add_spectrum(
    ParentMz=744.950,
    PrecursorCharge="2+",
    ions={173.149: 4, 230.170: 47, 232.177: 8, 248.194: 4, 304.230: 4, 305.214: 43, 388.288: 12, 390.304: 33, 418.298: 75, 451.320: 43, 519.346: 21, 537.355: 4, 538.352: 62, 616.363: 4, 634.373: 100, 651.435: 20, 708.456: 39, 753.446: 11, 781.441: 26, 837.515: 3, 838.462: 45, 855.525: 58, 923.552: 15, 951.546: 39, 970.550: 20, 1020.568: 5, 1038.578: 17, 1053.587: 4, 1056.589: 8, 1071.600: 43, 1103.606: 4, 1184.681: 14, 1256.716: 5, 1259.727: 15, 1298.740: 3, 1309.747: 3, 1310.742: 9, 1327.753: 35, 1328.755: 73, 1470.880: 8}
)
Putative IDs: {"(+304.21)-LTDFGLSK(+304.21)": "75%", "(+304.21)-ITDFGLSK(+304.21)": "20%"}
These differ only by I and L, which have the same mass.
Observed mass: 1487.885 Da
Ion assignments, taking the likeliest candidate: y1 at 451.32 | y2 at 538.35 | y3 at 651.44 | y4 at 708.46 | y5 at 855.53 | y6 at 970.55 | y7 at 1071.60 | b1 at 418.30 | b2 at 519.35 | b3 at 634.37 | b4 at 781.44 | b5 at 838.46 | b6 at 951.55 | b7 at 1038.58 | y5-H2O at 837.52 | y7-H2O at 1053.59 | b3-H2O at 616.36 | b7-H2O at 1020.57 | a1 at 390.30 | a4 at 753.45 | a6 at 923.55 | intact tag at 305.21

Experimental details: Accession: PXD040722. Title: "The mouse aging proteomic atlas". This sample is of Mus musculus origin. Sample conditions: strain: C57BL/6J; genotype: wild type; mixed in run: ages 6, 15, 24 and 30 months. The peptides result from digestion with trypsin. The mass spectrometer was Orbitrap Fusion Lumos.